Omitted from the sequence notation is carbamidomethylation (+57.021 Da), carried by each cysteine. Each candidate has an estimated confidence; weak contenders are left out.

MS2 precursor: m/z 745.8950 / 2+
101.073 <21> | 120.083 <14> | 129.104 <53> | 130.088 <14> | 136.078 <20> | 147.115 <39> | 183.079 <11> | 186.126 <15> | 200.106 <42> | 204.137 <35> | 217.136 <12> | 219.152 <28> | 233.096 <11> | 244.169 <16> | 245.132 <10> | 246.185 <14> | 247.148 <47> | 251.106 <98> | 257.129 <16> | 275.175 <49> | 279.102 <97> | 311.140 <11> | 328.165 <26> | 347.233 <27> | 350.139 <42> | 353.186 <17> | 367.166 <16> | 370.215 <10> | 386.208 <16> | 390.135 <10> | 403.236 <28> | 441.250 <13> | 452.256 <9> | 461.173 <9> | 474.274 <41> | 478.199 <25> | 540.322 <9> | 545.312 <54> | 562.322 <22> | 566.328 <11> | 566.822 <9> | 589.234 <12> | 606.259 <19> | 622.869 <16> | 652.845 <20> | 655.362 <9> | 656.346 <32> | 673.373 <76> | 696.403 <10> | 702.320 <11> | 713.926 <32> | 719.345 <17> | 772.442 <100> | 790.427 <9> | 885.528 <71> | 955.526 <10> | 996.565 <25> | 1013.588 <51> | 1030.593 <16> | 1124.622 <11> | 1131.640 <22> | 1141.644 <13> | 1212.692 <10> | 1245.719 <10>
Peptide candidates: {"N[Deamidated]YAQQLVQAAQAGK": "firm"}
Calculated mass: 1489.7525 Da; Mass error: +15.4 ppm; Intensity explained: 72%
Fragment annotation: 772.442 is y8+, 251.106 is a2+, 279.102 is b2+, 673.373 is y7+, 885.528 is y9+, 545.312 is y6+, 129.104 is y1-H2O+, 1013.588 is y10+, 275.175 is y3+, 350.139 is b3+, 200.106 is int AQ, 474.274 is y5+, 147.115 is y1+, 204.137 is y2+, 656.346 is y7-NH3+, 403.236 is y4+, 328.165 is int AQQ, 478.199 is b4+, 996.565 is y10-NH3+, 101.073 is immonium Q, 136.078 is immonium Y, 606.259 is b5+, 719.345 is b6+, 386.208 is y4-NH3+, 257.129 is int QQ, 186.126 is y2-H2O+, 130.088 is y1-NH3+, 1141.644 is y11+, 441.250 is int AQQL, 589.234 is b5-NH3+, 1124.622 is y11-NH3+, 702.320 is b6-NH3+, 370.215 is int QQL, 1212.692 is y12+, 461.173 is b4-NH3+

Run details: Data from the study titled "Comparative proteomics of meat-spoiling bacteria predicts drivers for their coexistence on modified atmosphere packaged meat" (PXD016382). Conditions of this sample: material: bacterial cells; medium: meat simulation medium; time: exponential growth phase. Proteolysis was carried out with trypsin. The measurements used Q Exactive HF-X as the mass spectrometer and HCD for fragmentation.